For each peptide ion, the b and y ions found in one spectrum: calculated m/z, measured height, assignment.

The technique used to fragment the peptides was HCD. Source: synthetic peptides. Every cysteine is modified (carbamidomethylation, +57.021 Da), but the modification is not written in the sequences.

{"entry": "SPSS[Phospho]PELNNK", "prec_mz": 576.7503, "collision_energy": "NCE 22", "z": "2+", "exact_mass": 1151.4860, "ms2": [[147.113, 250, "y1"], [185.092, 490, "b2"], [375.199, 410, "y3"], [439.122, 350, "b4"], [484.708, 300, "y8^2"], [488.283, 280, "y4"], [533.234, 719, "y9^2"], [665.218, 240, "b6"], [714.378, 999, "y6"], [778.302, 190, "b7"], [881.376, 250, "y7"], [892.345, 190, "b8"], [968.408, 749, "y8"]]}

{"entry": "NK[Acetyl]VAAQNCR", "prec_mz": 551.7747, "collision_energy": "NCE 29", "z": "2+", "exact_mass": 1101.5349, "ms2": [[175.119, 20, "y1"], [285.156, 919, "b2"], [335.150, 30, "y2"], [384.224, 300, "b3"], [449.193, 70, "y3"], [455.261, 60, "b4"], [494.753, 40, "y8^2"], [526.298, 20, "b5"], [577.251, 130, "y4"], [648.288, 270, "y5"], [719.325, 999, "y6"], [818.394, 879, "y7"]]}

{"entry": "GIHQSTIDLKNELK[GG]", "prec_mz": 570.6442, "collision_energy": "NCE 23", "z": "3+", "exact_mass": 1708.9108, "ms2": [[171.113, 24, "b2"], [261.156, 999, "y1"], [308.172, 143, "b3"], [312.659, 24, "b6^2"], [369.201, 48, "b7^2"], [374.240, 167, "y2"], [426.714, 143, "b8^2"], [429.756, 262, "y6^2"], [436.230, 95, "b4"], [483.256, 24, "b9^2"], [487.269, 71, "y7^2"], [503.282, 48, "y3"], [523.262, 48, "b5"], [543.811, 24, "y8^2"], [547.304, 48, "b10^2"], [604.325, 71, "b11^2"], [617.325, 119, "y4"], [624.310, 214, "b6"], [637.851, 48, "y10^2"], [668.846, 523, "b12^2"], [701.880, 71, "y11^2"], [725.388, 857, "b13^2"], [737.394, 143, "b7"], [745.420, 143, "y5"], [770.410, 143, "y12^2"], [826.952, 24, "y13^2"], [852.421, 381, "b8"], [858.504, 71, "y6"], [965.505, 238, "b9"], [973.531, 167, "y7"]]}

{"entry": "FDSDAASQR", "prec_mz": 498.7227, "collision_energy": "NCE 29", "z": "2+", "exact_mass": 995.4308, "ms2": [[175.119, 50, "y1"], [263.103, 549, "b2"], [303.178, 30, "y2"], [350.135, 60, "b3"], [367.675, 10, "y7^2"], [390.210, 240, "y3"], [461.247, 370, "y4"], [465.162, 60, "b4"], [532.284, 490, "y5"], [536.199, 20, "b5"], [647.311, 250, "y6"], [734.343, 999, "y7"], [849.370, 370, "y8"]]}

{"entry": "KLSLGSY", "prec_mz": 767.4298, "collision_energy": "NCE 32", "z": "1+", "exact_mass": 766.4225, "ms2": [[182.081, 792, "y1"], [242.186, 512, "b2"], [269.113, 573, "y2"], [326.135, 865, "y3"], [329.218, 926, "b3"], [439.219, 280, "y4"], [442.302, 999, "b4"], [499.324, 524, "b5"], [526.251, 573, "y5"], [586.356, 804, "b6"], [639.335, 207, "y6"]]}

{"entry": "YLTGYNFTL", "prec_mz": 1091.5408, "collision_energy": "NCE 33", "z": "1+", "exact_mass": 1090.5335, "ms2": [[132.102, 52, "y1"], [233.150, 363, "y2"], [277.155, 999, "b2"], [378.202, 376, "b3"], [380.218, 117, "y3"], [435.224, 454, "b4"], [598.287, 246, "b5"], [712.330, 208, "b6"], [815.393, 65, "y7"], [859.398, 234, "b7"], [960.446, 52, "b8"]]}

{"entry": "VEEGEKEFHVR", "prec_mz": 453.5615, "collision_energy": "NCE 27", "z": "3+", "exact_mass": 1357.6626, "ms2": [[175.119, 80, "y1"], [206.127, 20, "y3^2"], [229.118, 320, "b2"], [274.187, 60, "y2"], [279.661, 50, "y4^2"], [358.161, 20, "b3"], [408.230, 100, "y6^2"], [411.246, 100, "y3"], [472.751, 30, "y7^2"], [501.262, 380, "y8^2"], [558.315, 150, "y4"], [565.783, 999, "y9^2"], [630.304, 929, "y10^2"], [687.357, 150, "y5"], [801.362, 10, "b7"], [815.452, 50, "y6"], [1001.516, 20, "y8"]]}

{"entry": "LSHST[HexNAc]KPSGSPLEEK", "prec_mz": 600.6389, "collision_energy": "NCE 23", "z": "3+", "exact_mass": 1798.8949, "ms2": [[147.113, 150, "y1"], [201.123, 200, "b2"], [276.155, 850, "y2"], [338.182, 450, "b3"], [425.214, 150, "b4"], [472.240, 450, "y9^2"], [688.351, 200, "y11^2"], [731.867, 700, "y12^2"], [762.881, 200, "b13^2"], [800.397, 999, "y13^2"], [943.473, 750, "y9"]]}

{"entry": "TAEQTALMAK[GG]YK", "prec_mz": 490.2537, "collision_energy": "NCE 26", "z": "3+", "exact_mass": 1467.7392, "ms2": [[147.113, 100, "y1"], [173.092, 200, "b2"], [302.135, 40, "b3"], [310.176, 150, "y2"], [312.179, 100, "y4^2"], [377.699, 210, "y5^2"], [430.193, 60, "b4"], [434.241, 90, "y6^2"], [469.760, 50, "y7^2"], [520.284, 70, "y8^2"], [531.241, 150, "b5"], [552.314, 380, "y3"], [602.278, 420, "b6"], [623.351, 999, "y4"], [648.834, 70, "y10^2"], [684.353, 50, "y11^2"], [715.362, 320, "b7"], [754.392, 889, "y5"], [846.403, 40, "b8"], [867.476, 360, "y6"], [938.513, 80, "y7"], [1039.560, 80, "y8"]]}

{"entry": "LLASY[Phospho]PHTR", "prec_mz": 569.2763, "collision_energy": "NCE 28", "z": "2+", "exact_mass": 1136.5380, "ms2": [[175.119, 90, "y1"], [227.175, 350, "b2"], [276.167, 20, "y2"], [298.213, 60, "b3"], [420.674, 110, "y6^2"], [456.192, 470, "y7^2"], [510.278, 350, "y4"], [512.734, 220, "y8^2"], [753.308, 80, "y5"], [840.340, 370, "y6"], [911.377, 999, "y7"], [1024.461, 70, "y8"]]}

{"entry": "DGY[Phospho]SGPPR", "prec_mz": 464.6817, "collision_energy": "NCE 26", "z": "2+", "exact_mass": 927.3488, "ms2": [[173.056, 140, "b2"], [175.119, 100, "y1"], [272.172, 130, "y2"], [369.224, 390, "y3"], [407.168, 90, "y7^2"], [416.085, 370, "b3"], [426.246, 490, "y4"], [503.117, 50, "b4"], [513.278, 999, "y5"], [756.308, 240, "y6"]]}

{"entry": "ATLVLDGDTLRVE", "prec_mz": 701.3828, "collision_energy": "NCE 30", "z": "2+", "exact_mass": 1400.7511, "ms2": [[173.092, 118, "b2"], [247.129, 32, "y2"], [286.176, 311, "b3"], [385.245, 365, "b4"], [403.230, 75, "y3"], [509.264, 21, "y9^2"], [516.314, 54, "y4"], [617.362, 150, "y5"], [732.389, 75, "y6"], [789.410, 569, "y7"], [904.437, 806, "y8"], [1017.521, 999, "y9"], [1116.589, 344, "y10"], [1155.637, 32, "b11"], [1229.674, 86, "y11"]]}

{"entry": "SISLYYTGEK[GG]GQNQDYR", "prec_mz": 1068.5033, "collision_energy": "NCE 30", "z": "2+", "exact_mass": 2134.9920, "ms2": [[175.119, 170, "y1"], [201.123, 509, "b2"], [288.155, 639, "b3"], [338.182, 989, "y2"], [401.239, 260, "b4"], [453.209, 150, "y3"], [561.768, 50, "y8^2"], [564.303, 120, "b5"], [581.268, 180, "y4"], [654.800, 50, "y10^2"], [695.311, 280, "y5"], [705.324, 180, "y11^2"], [727.366, 40, "b6"], [786.856, 200, "y12^2"], [823.369, 150, "y6"], [828.414, 40, "b7"], [868.387, 190, "y13^2"], [880.391, 999, "y7"], [924.929, 60, "y14^2"], [968.445, 130, "y15^2"], [1014.478, 20, "b9"], [1122.529, 480, "y8"], [1251.571, 190, "y9"], [1256.616, 30, "b10"], [1308.593, 899, "y10"], [1409.640, 869, "y11"], [1572.704, 649, "y12"], [1735.767, 220, "y13"], [1935.883, 20, "y15"]]}